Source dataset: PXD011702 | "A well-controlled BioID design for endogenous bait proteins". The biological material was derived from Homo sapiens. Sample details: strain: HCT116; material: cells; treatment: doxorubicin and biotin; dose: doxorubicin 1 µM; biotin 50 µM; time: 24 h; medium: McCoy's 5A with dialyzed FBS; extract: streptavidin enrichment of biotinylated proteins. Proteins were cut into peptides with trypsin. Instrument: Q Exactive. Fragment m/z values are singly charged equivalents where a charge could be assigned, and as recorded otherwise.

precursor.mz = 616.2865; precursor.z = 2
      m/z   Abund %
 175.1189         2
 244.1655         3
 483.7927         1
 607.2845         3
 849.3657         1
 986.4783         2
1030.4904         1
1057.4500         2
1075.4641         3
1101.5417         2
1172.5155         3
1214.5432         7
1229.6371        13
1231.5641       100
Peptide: RPEGASNESER, 90%
PTMs: none | Theoretical neutral mass: 1230.5589 Da | Mass error: -0.4 ppm | Matched intensity: 77% | Bonds covered: 3 of 10 | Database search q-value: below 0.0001 | Protein's organism: Homo sapiens | Precursor neutral mass: 1230.558 Da | Order not fixed by the main ion series: P2-E3, G4-E10
Fragment assignments:
175.1189 y1
607.2845 prec-H2O++
849.3657 y8
1057.4500 b10
1075.4641 y10
1231.5641 prec